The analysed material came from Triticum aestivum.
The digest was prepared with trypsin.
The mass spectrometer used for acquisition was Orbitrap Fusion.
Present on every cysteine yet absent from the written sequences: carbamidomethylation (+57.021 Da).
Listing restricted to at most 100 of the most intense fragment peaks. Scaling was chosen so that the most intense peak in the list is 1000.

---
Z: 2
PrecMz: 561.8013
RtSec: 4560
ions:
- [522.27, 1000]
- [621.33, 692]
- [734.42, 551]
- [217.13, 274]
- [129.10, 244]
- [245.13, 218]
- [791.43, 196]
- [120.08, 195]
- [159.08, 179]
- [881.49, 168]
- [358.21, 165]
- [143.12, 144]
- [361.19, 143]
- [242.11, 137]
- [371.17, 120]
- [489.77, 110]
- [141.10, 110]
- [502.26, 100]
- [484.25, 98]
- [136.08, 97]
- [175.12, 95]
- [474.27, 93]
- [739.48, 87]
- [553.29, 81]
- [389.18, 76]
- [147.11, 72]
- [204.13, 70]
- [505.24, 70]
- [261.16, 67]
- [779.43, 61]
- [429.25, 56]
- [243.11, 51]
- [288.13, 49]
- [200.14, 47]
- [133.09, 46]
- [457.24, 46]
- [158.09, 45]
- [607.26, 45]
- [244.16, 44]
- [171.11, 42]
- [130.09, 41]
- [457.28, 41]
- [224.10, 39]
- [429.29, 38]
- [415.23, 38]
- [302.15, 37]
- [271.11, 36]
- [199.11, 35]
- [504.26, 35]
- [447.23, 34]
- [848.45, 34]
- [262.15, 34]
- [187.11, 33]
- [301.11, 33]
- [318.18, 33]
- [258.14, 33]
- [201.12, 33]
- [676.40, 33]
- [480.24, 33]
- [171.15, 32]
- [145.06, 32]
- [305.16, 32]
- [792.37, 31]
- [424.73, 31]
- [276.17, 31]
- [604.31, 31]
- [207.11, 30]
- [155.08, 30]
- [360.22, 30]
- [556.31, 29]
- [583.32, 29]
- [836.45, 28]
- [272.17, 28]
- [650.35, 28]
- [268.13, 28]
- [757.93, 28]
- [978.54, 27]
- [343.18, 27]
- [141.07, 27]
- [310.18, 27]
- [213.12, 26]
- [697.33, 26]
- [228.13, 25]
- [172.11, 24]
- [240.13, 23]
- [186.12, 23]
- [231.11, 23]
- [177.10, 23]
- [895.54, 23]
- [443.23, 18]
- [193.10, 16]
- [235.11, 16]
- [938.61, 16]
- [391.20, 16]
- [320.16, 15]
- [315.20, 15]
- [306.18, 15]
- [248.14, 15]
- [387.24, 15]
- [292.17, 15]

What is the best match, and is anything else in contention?
- SGPFLVPSYR (prob. 0.99)

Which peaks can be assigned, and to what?
120.08 -> imm. F, 136.08 -> imm. Y, 145.06 -> b2, 155.08 -> int. GP, 158.09 -> y1-17, 175.12 -> y1, 217.13 -> int. PF-28, 224.10 -> b3-18, 242.11 -> b3, 245.13 -> int. PF, 302.15 -> int. GPF, 358.21 -> int. PFL, 360.22 -> int. FLV, 361.19 -> a4, 371.17 -> b4-18, 389.18 -> b4, 415.23 -> int. GPFL, 457.28 -> int. PFLV, 474.27 -> a5, 484.25 -> b5-18, 489.77 -> y8^2, 502.26 -> b5, 504.26 -> y4-18, 505.24 -> y4-17, 522.27 -> y4, 553.29 -> p-17^2, 583.32 -> b6-18, 604.31 -> y5-17, 621.33 -> y5, 734.42 -> y6, 881.49 -> y7, 978.54 -> y8

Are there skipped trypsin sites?
None present.